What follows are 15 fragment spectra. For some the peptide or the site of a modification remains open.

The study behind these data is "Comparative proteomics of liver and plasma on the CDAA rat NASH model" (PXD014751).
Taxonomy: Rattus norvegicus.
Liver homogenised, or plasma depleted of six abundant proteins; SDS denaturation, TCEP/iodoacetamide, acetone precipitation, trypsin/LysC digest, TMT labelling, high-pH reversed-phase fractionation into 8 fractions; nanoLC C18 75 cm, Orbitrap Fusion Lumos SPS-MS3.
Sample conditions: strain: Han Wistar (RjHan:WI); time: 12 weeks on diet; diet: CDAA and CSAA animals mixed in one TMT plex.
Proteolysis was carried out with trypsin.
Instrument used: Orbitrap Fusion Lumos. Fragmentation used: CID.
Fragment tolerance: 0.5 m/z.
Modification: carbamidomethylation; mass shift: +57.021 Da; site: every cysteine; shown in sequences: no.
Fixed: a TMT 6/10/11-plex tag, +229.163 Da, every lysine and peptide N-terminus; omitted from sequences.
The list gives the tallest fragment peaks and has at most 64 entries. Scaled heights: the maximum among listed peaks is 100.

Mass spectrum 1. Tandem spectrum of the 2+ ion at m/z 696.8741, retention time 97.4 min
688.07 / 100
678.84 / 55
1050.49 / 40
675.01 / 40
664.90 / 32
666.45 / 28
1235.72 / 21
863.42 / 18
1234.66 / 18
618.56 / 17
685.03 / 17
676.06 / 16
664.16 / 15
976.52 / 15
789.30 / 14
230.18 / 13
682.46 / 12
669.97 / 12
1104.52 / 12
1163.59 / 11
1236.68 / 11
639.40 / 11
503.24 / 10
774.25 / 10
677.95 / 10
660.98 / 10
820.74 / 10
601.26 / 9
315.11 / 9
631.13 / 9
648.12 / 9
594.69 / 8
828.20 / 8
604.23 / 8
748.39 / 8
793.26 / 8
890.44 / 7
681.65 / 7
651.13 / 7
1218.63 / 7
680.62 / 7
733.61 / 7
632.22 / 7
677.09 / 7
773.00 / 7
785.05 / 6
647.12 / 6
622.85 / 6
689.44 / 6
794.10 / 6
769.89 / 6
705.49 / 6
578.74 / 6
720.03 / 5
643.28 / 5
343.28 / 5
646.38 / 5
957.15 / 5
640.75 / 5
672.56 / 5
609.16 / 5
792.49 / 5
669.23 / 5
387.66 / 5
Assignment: ICTTSAIQNR
Estimated confidence: almost certain, 99%
PTMs: only the fixed ones | Bond coverage: 8 of 9
Ions assigned:
m/z 315.11: a1
m/z 343.28: b1
m/z 503.24: b2
m/z 601.26: y5
m/z 604.23: b3
m/z 688.07: p-H2O++
m/z 789.30: y7
m/z 792.49: b5
m/z 863.42: b6
m/z 890.44: y8
m/z 976.52: b7
m/z 1050.49: y9
m/z 1104.52: b8
m/z 1218.63: b9

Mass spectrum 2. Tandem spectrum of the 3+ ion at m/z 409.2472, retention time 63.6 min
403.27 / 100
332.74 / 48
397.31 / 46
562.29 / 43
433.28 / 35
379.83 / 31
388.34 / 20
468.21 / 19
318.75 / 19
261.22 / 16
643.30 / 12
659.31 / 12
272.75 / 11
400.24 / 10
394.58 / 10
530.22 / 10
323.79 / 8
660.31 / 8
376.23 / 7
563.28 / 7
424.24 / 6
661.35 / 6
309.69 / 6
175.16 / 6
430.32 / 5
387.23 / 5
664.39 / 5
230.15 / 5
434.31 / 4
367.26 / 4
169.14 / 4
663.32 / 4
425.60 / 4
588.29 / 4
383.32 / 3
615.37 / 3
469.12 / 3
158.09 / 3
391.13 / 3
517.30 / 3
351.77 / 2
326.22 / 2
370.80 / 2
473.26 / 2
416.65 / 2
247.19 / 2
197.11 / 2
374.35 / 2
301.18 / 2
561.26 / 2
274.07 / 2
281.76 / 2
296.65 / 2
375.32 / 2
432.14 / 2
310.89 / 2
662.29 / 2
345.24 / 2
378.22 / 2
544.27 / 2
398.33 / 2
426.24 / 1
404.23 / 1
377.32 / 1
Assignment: HTPVEGK
Estimated confidence: almost certain, 99%
PTMs: only the fixed ones | Bond coverage: 5 of 6
Ions assigned:
m/z 323.79: b4-H2O++
m/z 332.74: b4++
m/z 367.26: b1
m/z 376.23: y1
m/z 377.32: y1 isotope
m/z 379.83: y5++
m/z 388.34: b5-H2O++
m/z 397.31: b5++
m/z 403.27: p-H2O+++
m/z 430.32: y6++
m/z 433.28: y2
m/z 434.31: y2 isotope
m/z 468.21: b2
m/z 469.12: b2 isotope
m/z 562.29: y3
m/z 563.28: y3 isotope
m/z 643.30: y4-H2O
m/z 664.39: b4

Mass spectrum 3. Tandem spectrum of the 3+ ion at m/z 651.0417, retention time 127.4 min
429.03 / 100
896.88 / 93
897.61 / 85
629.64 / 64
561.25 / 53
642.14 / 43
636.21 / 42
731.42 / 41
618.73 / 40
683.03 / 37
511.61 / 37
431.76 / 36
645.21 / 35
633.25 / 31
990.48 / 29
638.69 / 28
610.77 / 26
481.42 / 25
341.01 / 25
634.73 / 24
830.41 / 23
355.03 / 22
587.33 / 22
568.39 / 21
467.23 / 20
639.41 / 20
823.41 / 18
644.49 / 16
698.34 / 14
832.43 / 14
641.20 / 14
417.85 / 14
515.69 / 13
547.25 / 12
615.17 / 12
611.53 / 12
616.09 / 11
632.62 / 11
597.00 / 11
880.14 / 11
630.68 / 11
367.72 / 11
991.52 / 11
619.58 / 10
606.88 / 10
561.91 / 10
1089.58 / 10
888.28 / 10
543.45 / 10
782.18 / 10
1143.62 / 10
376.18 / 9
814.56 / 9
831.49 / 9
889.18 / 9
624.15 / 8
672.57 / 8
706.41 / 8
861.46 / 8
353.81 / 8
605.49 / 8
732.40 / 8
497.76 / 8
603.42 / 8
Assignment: KFQVCVGSPTTLR
Estimated confidence: almost certain, 99%
PTMs: only the fixed ones | Bond coverage: 9 of 12
Ions assigned:
m/z 367.72: b2++
m/z 431.76: b3++
m/z 481.42: b4++
m/z 561.25: b5++
m/z 587.33: y5
m/z 610.77: b6++
m/z 639.41: b7++
m/z 645.21: p-H2O+++
m/z 683.03: b8++ or y12++
m/z 706.41: a2
m/z 731.42: y7 or b9++
m/z 782.18: b10++
m/z 823.41: b11-H2O++
m/z 830.41: y8
m/z 831.49: y8 isotope
m/z 832.43: b11++
m/z 880.14: b12-H2O++
m/z 990.48: y9
m/z 991.52: y9 isotope
m/z 1089.58: y10

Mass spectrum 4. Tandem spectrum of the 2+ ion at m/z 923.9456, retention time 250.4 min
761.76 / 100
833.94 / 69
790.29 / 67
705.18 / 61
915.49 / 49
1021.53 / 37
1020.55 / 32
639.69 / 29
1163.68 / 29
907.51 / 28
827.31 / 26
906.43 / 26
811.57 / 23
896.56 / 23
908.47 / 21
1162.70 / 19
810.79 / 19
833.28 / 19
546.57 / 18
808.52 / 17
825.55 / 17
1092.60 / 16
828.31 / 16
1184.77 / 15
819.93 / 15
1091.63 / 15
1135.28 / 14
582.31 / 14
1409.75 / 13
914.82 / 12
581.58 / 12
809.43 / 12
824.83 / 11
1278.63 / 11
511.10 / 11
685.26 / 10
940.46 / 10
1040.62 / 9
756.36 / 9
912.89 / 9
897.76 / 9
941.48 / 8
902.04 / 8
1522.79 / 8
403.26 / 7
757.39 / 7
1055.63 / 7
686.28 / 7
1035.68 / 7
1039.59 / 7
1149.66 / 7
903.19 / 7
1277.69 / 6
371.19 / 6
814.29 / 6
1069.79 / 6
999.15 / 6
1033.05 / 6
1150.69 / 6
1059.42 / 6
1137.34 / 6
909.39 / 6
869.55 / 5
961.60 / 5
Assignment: FDCGVVIAADMLGSY
Estimated confidence: highly likely, 90%
PTMs: only the fixed ones | Bond coverage: 6 of 14
Ions assigned:
m/z 685.26: y6
m/z 756.36: y7
m/z 790.29: b5-H2O
m/z 808.52: b5
m/z 827.31: y8
m/z 828.31: y8 isotope
m/z 907.51: b6
m/z 914.82: p-H2O++
m/z 940.46: y9
m/z 1020.55: b7
m/z 1021.53: y10-H2O
m/z 1039.59: y10
m/z 1091.63: b8
m/z 1162.70: b9
m/z 1277.69: b10

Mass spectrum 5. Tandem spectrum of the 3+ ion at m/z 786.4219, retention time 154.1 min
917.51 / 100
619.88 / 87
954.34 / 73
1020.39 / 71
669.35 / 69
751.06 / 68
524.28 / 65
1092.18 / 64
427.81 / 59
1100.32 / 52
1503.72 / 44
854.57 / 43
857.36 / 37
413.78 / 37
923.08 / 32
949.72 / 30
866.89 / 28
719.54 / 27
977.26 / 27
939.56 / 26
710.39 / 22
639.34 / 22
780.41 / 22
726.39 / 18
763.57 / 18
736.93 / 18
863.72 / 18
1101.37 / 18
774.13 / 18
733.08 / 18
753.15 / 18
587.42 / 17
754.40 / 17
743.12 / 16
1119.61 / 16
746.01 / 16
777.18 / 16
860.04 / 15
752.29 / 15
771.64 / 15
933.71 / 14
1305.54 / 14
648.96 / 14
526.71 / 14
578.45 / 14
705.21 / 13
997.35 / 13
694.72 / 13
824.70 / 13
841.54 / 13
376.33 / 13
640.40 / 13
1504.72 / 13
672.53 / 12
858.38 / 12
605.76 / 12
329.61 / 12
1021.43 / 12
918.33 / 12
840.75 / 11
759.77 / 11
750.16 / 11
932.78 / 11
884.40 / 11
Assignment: KAPVPTGEVYFADSFDR
Estimated confidence: almost certain, 99%
PTMs: only the fixed ones | Bond coverage: 10 of 16
Ions assigned:
m/z 427.81: b4++
m/z 524.28: y4
m/z 587.42: b1
m/z 619.88: b8++
m/z 639.34: y5
m/z 669.35: b9++
m/z 710.39: y6
m/z 751.06: b10++
m/z 780.41: p-H2O+++
m/z 824.70: b11++
m/z 841.54: y15-H2O++
m/z 854.57: b4
m/z 857.36: y7
m/z 858.38: y7 isotope
m/z 860.04: b12++
m/z 917.51: b13++
m/z 933.71: b5-H2O
m/z 1020.39: y8
m/z 1021.43: y8 isotope
m/z 1092.18: b16++
m/z 1119.61: y9
m/z 1305.54: y11
m/z 1503.72: y13
m/z 1504.72: y13 isotope

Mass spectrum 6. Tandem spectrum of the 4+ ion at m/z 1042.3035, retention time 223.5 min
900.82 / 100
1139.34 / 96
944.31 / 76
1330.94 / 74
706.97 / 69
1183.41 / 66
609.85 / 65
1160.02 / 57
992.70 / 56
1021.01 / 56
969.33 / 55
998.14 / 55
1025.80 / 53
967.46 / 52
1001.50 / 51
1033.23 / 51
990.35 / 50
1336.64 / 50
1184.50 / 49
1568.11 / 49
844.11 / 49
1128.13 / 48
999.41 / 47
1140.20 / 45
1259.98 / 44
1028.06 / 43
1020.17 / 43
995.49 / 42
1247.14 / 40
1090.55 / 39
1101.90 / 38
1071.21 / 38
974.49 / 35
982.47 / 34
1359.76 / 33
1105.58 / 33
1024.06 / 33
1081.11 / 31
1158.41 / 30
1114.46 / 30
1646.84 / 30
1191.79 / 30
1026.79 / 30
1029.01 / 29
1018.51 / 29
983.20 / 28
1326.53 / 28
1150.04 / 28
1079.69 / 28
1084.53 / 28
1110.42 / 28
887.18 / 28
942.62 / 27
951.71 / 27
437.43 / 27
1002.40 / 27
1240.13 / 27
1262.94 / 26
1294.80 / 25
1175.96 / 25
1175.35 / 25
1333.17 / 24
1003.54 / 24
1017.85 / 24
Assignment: AANFRPNIVISGCGIYAEDSWNEVLIGDVELKR via the M+2 peak
Estimated confidence: more likely than not, 65%
Ions assigned:
m/z 437.43: y5++
m/z 706.97: b11++
m/z 844.11: b14++
m/z 900.82: b15++ or y13++
m/z 982.47: b16++ or b7-H2O
m/z 1017.85: b17++ or y25+++
m/z 1101.90: y17++
m/z 1183.41: y18++ or b20++
m/z 1240.13: y19++
m/z 1330.94: b32+++
m/z 1333.17: b22++

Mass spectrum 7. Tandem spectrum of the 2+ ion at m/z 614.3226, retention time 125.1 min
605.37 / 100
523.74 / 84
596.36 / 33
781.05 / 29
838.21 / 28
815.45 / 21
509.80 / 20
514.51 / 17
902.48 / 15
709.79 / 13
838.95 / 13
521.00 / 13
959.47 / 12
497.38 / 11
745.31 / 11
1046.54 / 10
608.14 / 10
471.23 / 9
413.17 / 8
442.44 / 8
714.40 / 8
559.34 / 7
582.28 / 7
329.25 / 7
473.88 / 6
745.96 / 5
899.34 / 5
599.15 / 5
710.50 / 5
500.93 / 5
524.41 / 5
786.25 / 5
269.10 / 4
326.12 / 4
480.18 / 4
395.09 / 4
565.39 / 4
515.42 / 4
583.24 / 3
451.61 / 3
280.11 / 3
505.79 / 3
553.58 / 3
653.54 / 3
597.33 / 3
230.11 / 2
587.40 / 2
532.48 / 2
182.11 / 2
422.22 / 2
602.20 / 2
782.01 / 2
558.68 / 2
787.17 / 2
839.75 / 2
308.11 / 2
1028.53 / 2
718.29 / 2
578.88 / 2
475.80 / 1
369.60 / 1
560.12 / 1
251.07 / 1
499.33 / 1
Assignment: VIGNTTSGSY
Estimated confidence: almost certain, 99%
PTMs: only the fixed ones | Bond coverage: 8 of 9
Ions assigned:
m/z 269.10: y2
m/z 326.12: y3
m/z 329.25: b1
m/z 395.09: y4-H2O
m/z 413.17: y4
m/z 442.44: b2
m/z 471.23: a3
m/z 499.33: b3
m/z 596.36: b4-NH3
m/z 605.37: p-H2O++
m/z 714.40: b5
m/z 786.25: y8
m/z 787.17: y8 isotope
m/z 815.45: b6
m/z 899.34: y9
m/z 902.48: b7
m/z 959.47: b8
m/z 1028.53: b9-H2O
m/z 1046.54: b9

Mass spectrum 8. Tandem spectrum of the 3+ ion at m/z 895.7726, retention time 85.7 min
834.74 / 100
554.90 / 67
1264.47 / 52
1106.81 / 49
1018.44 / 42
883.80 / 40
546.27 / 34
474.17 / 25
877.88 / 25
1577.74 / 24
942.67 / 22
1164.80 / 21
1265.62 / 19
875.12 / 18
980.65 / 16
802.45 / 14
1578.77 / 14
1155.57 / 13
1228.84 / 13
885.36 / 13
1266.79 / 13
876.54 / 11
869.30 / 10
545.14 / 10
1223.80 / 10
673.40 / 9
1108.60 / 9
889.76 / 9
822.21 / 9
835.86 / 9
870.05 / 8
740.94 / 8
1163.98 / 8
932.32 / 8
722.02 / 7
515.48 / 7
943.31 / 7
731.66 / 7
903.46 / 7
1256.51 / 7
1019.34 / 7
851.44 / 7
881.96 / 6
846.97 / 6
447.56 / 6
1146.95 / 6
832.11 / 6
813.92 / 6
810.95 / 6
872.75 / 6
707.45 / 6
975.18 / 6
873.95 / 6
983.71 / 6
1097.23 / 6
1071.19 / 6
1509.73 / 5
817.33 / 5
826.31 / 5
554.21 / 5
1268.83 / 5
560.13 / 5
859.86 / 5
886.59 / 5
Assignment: EDAQETDTSQQDQSPTYRK
Estimated confidence: almost certain, 99%
PTMs: only the fixed ones | Bond coverage: 11 of 18
Ions assigned:
m/z 447.56: y5++
m/z 474.17: b2
m/z 515.48: y2-NH3
m/z 545.14: b3
m/z 554.90: y7++
m/z 673.40: b4
m/z 802.45: b5
m/z 834.74: y12++
m/z 876.54: y5-NH3
m/z 885.36: b6-H2O
m/z 903.46: b6
m/z 942.67: y14++
m/z 980.65: y6
m/z 1018.44: b7
m/z 1019.34: b7 isotope
m/z 1071.19: y16++
m/z 1106.81: y17++
m/z 1108.60: y7
m/z 1163.98: y18++
m/z 1223.80: y8
m/z 1577.74: b12
m/z 1578.77: b12 isotope

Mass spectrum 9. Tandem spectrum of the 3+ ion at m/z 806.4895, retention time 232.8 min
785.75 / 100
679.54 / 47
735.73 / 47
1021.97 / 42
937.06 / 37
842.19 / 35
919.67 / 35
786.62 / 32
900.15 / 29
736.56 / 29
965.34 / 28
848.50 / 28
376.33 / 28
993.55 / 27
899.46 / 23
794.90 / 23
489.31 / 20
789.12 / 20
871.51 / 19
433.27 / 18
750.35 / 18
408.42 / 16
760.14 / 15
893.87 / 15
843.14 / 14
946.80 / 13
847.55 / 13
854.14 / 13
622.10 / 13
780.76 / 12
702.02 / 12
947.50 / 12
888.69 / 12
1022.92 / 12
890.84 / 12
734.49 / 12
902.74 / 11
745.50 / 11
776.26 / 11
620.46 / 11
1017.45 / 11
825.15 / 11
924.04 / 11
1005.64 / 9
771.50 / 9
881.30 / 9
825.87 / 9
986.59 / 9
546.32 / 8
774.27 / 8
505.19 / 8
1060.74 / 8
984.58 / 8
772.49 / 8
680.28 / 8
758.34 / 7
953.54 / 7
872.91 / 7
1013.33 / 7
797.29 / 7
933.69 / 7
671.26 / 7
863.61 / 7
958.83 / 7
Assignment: KLDILSNDLVIN(+0.98)MLK
Estimated confidence: about even, 55%
Alternatives: KLDILSN(+0.98)DLVINMLK - less likely, 20%
These differ only in where the modification sits.
Ions assigned, assuming the first:
m/z 376.33: y1
m/z 408.42: b3++
m/z 489.31: y2
m/z 620.46: y3
m/z 622.10: b7++
m/z 679.54: b8++
m/z 735.73: y4 or b9++
m/z 745.50: y11++
m/z 785.75: b10++
m/z 842.19: b11++
m/z 848.50: y5
m/z 899.46: b12++
m/z 947.50: y6
m/z 965.34: b13++
m/z 1021.97: b14++
m/z 1060.74: y7

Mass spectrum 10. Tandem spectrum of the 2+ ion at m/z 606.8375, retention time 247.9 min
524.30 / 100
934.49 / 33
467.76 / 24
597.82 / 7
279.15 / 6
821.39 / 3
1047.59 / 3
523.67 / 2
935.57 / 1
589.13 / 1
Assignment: DVVDYIIF
Estimated confidence: highly likely, 90%
PTMs: only the fixed ones | Bond coverage: 3 of 7
Ions assigned:
m/z 279.15: y2
m/z 467.76: b6++
m/z 597.82: p-H2O++
m/z 821.39: b5
m/z 934.49: b6
m/z 935.57: b6 isotope
m/z 1047.59: b7

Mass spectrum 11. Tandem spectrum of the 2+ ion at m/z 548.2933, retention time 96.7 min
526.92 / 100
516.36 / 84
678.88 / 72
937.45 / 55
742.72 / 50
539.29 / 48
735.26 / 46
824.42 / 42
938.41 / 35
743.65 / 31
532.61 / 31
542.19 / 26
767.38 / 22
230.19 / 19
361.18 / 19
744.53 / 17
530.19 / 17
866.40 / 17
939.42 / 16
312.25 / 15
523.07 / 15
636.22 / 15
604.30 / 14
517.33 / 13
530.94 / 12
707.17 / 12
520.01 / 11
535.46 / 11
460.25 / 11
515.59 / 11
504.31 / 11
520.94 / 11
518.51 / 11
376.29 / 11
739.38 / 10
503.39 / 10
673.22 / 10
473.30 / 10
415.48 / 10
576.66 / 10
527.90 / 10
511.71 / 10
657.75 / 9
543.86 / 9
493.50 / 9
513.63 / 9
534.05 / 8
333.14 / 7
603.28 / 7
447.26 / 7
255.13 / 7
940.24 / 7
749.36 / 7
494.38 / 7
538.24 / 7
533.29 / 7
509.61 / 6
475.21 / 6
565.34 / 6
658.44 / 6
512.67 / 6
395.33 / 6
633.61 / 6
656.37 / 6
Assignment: MVGSYGPR
Estimated confidence: almost certain, 99%
PTMs: only the fixed ones | Bond coverage: 5 of 7
Ions assigned:
m/z 255.13: y2-NH3
m/z 333.14: a1
m/z 361.18: b1
m/z 460.25: b2
m/z 475.21: y4-NH3
m/z 539.29: p-H2O++
m/z 604.30: b4
m/z 636.22: y6
m/z 735.26: y7
m/z 739.38: a5
m/z 749.36: b5-H2O
m/z 767.38: b5
m/z 824.42: b6

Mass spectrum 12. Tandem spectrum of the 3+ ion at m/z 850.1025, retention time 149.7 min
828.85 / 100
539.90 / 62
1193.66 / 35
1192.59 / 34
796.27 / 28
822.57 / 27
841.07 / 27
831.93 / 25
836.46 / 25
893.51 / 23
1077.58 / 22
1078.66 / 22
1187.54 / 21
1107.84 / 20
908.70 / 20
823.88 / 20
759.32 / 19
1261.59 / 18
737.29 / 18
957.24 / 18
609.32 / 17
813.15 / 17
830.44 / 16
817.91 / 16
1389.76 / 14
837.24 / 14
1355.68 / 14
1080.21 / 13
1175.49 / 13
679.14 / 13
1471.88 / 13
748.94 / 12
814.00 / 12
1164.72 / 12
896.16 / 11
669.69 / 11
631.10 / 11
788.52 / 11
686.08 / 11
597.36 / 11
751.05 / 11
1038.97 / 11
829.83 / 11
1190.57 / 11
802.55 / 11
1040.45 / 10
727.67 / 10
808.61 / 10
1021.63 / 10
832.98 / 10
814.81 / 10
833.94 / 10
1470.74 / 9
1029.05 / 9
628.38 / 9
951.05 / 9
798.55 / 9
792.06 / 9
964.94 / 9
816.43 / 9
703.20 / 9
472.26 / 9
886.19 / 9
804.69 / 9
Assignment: SQIQEYVDYN(+0.98)GGAGVQHIALR
Estimated confidence: almost certain, 98%
PTMs: deamidation on N10 | Bond coverage: 11 of 20
Ions assigned:
m/z 472.26: y4
m/z 539.90: y11++
m/z 597.36: y12++
m/z 609.32: y5
m/z 679.14: y13++
m/z 737.29: y6
m/z 828.85: b13++
m/z 836.46: y7
m/z 893.51: y8
m/z 1021.63: y10
m/z 1038.97: b17++
m/z 1077.58: b7
m/z 1187.54: b20++
m/z 1192.59: b8
m/z 1193.66: y12
m/z 1355.68: b9
m/z 1470.74: b10

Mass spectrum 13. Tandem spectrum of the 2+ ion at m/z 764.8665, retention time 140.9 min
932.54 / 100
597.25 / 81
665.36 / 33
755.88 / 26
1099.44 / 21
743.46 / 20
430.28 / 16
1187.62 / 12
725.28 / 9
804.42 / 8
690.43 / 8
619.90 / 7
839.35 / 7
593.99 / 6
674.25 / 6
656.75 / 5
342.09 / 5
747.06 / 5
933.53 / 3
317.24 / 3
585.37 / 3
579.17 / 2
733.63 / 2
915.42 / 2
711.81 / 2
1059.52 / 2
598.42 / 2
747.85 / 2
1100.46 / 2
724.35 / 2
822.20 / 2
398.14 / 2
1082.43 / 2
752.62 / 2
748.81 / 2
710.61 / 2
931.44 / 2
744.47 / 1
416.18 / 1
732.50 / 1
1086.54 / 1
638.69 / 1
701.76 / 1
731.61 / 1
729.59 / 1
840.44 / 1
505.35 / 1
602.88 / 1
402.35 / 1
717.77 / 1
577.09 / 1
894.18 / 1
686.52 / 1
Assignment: SLPYNQPGTCY
Estimated confidence: almost certain, 99%
PTMs: only the fixed ones | Bond coverage: 6 of 10
Ions assigned:
m/z 317.24: b1
m/z 342.09: y2
m/z 430.28: b2
m/z 579.17: y5-H2O
m/z 597.25: y5
m/z 598.42: y5 isotope
m/z 690.43: b4
m/z 725.28: y6
m/z 755.88: p-H2O++
m/z 804.42: b5
m/z 839.35: y7
m/z 840.44: y7 isotope
m/z 915.42: b6-NH3
m/z 932.54: b6
m/z 933.53: b6 isotope
m/z 1099.44: y9
m/z 1100.46: y9 isotope
m/z 1187.62: b9

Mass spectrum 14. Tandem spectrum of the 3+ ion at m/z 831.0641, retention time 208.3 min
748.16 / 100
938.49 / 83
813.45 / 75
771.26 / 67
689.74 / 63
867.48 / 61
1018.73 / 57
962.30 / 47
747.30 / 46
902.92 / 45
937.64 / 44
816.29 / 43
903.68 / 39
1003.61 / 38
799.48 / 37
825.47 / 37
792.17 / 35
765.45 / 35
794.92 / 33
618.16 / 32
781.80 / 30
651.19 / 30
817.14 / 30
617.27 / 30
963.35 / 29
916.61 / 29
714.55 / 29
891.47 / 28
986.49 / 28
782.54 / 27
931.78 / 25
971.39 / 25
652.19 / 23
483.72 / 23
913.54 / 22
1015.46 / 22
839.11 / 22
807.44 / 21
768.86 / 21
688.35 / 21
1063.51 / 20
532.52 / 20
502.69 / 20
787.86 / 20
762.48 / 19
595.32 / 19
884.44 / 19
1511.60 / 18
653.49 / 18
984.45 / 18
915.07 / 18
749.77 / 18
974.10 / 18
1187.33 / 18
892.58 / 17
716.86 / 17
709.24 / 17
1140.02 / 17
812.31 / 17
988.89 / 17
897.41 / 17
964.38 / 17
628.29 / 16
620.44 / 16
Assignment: QAFTDVATGSLGQGLGAACGM(+15.99)AY
Estimated confidence: highly likely, 85%
PTMs: oxidation on M21 | Bond coverage: 10 of 22
Ions assigned:
m/z 617.27: y5
m/z 688.35: y6
m/z 689.74: b12++
m/z 781.80: b14++
m/z 792.17: b5
m/z 816.29: y8
m/z 817.14: y8 isotope
m/z 891.47: b6
m/z 892.58: b6 isotope
m/z 902.92: b17++
m/z 938.49: b18++
m/z 962.30: b7
m/z 963.35: b7 isotope
m/z 986.49: y10
m/z 1063.51: b8

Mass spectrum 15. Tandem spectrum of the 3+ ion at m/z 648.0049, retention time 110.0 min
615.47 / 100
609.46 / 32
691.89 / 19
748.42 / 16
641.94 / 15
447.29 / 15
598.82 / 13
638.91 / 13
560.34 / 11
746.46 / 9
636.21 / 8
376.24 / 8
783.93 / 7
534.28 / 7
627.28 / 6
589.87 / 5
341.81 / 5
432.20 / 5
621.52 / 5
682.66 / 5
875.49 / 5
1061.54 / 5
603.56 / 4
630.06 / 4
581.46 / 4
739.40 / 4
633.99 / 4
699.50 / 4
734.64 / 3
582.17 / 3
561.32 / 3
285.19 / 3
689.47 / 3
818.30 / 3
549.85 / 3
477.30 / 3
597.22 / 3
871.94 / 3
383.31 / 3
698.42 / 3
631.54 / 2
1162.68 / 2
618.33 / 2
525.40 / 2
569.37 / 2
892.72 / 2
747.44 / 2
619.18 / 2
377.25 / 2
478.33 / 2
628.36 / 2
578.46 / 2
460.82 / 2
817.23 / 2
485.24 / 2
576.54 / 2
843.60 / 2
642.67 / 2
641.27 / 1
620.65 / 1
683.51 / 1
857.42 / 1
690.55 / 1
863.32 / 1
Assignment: RNS(+79.97)LTGEEGELAK
Estimated confidence: highly likely, 95%
PTMs: phosphorylation on S3 | Bond coverage: 8 of 12
Ions assigned:
m/z 285.19: b3-H3PO4++
m/z 341.81: b4-H3PO4++
m/z 376.24: y1
m/z 377.25: y1 isotope
m/z 447.29: y2
m/z 534.28: b7++
m/z 549.85: b8-H3PO4++
m/z 560.34: y3
m/z 561.32: y3 isotope
m/z 569.37: b3-H3PO4
m/z 598.82: b8++
m/z 615.47: p-H3PO4+++
m/z 627.28: b9++
m/z 641.94: p-H2O+++
m/z 689.47: y4
m/z 690.55: y4 isotope
m/z 691.89: b10++
m/z 699.50: b11-H3PO4++
m/z 746.46: y5
m/z 747.44: y5 isotope
m/z 748.42: b11++
m/z 783.93: b12++
m/z 875.49: y6
m/z 1061.54: y8
m/z 1162.68: y9